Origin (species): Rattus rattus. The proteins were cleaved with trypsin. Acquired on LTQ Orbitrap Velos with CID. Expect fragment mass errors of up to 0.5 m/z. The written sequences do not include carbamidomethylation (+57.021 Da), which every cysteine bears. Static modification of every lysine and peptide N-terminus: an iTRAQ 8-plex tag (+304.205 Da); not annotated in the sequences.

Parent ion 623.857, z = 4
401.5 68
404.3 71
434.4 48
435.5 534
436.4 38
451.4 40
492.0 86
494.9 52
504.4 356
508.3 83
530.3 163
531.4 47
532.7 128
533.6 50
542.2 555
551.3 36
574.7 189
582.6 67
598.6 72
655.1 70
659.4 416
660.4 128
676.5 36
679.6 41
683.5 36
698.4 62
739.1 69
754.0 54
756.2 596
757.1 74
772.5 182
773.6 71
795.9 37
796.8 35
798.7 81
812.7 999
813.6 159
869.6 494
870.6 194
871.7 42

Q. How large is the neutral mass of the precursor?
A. Result 2491.399 Da; calc: (m/z − 1.00728) × 4.

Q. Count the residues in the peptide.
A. Residue count: 18.

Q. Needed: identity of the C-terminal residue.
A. Arginine, written R.

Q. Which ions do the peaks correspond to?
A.
- y3, 401.5
- b1, 434.4
- y7++, 435.5
- y8++, 492.0
- b10+++, 504.4
- y4, 530.3
- y4 13C, 531.4
- b11+++, 542.2
- b12+++, 574.7
- y5, 659.4
- y5 13C, 660.4
- b3, 676.5
- b10++, 756.2
- y6, 772.5
- y6 13C, 773.6
- b11++, 812.7
- y7, 869.6
- y7 13C, 870.6

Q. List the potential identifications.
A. EIELLRHEGELPLEELLR
Confidence: 0.99

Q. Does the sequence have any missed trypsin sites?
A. 1, C-terminal to R6.

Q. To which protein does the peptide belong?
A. Snf2-related CREBBP activator protein (Srcap, A0A8I5ZYJ1, Rattus norvegicus), residues 320 to 337 (shared; other genes: 1).

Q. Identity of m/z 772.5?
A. m/z 772.5 is due to y6, that is, the last 6 residues (LEELLR), charge 1+.

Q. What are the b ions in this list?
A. b1, b3, b10, b11 and b12.